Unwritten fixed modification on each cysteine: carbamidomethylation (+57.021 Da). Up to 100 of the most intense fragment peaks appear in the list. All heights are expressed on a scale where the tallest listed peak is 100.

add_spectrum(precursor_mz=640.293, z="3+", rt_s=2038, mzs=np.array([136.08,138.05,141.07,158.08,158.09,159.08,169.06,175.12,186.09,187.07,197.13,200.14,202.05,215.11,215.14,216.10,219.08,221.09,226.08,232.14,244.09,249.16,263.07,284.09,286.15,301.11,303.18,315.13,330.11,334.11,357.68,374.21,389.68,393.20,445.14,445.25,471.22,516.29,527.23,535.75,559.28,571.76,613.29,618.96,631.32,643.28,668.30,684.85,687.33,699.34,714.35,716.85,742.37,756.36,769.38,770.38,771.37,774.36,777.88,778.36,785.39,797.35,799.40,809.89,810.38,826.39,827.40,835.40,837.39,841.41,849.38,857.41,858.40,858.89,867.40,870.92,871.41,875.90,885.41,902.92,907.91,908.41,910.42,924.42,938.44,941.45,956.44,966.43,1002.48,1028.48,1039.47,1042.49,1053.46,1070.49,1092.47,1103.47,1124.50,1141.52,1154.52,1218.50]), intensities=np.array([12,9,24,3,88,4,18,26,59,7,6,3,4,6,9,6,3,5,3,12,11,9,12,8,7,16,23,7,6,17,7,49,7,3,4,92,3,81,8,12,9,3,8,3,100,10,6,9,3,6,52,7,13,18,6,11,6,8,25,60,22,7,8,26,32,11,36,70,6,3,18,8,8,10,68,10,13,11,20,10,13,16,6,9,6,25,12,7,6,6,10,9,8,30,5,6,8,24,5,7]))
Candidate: NADADRLANEAM[Oxidation]DAAAAGR (almost certain)
Elemental formula: C74H123N27O31S; Matched intensity: 80%; Cleavages seen: 18 of 18; Protein: Bifunctional protein (Ribonuclease H/phosphoglycerate mutase) (FRAAL2221, Q0RNL6); Protein positions: 140-158; Organism: Frankia alni; Precursor neutral mass: 1917.857 Da; Order not shown by the fragments: none
Assignments: a_2 = 158.09 | int. AD-CO = 159.08 | b_2-NH3 = 169.06 | y_1 = 175.12 | b_2 = 186.09 | int. AD = 187.07 | y_2-NH3 = 215.11 | int. NE-CO = 216.10 | int. AM[Oxidation] = 219.08 | int. NE-H2O = 226.08 | y_2 = 232.14 | int. NE = 244.09 | int. M[Oxidation]D = 263.07 | b_3-NH3 = 284.09 | y_3-NH3 = 286.15 | b_3 = 301.11 | y_3 = 303.18 | int. ANE = 315.13 | int. AM[Oxidation]D = 334.11 | y_8-CH4SO(2+) = 357.68 | y_4 = 374.21 | y_8(2+) = 389.68 | y_5 = 445.25 | b_9(2+) = 471.22 | y_6 = 516.29 | b_10-NH3(2+) = 527.23 | b_10(2+) = 535.75 | p-CH4SO(3+) = 618.96 | y_7 = 631.32 | b_6 = 643.28 | y_14-CH4SO(2+) = 684.85 | y_8-CH4SO = 714.35 | y_14(2+) = 716.85 | y_15-CH4SO(2+) = 742.37 | b_7 = 756.36 | y_15(2+) = 774.36 | y_16-CH4SO(2+) = 777.88 | y_8 = 778.36 | y_9-CH4SO = 785.39 | y_16(2+) = 809.89 | y_16(2+) isotope = 810.38 | b_8 = 827.40 | y_17-CH4SO(2+) = 835.40 | y_9 = 849.38 | y_17-H2O(2+) = 858.40 | y_17-H2O(2+) isotope = 858.89 | y_17(2+) = 867.40 | y_18-CH4SO(2+) = 870.92 | y_18-CH4SO(2+) isotope = 871.41 | y_18(2+) = 902.92 | b_9-NH3 = 924.42 | b_9 = 941.45 | y_11-CH4SO = 1028.48 | a_10 = 1042.49 | b_10-NH3 = 1053.46 | b_10 = 1070.49 | y_11 = 1092.47 | b_11-NH3 = 1124.50 | b_11 = 1141.52

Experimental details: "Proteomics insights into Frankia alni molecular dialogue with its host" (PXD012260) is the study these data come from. The sample comes from Frankia alni ACN14a. Conditions of this sample: strain: ACN14a. Digested with trypsin. Spectrometer: Q Exactive.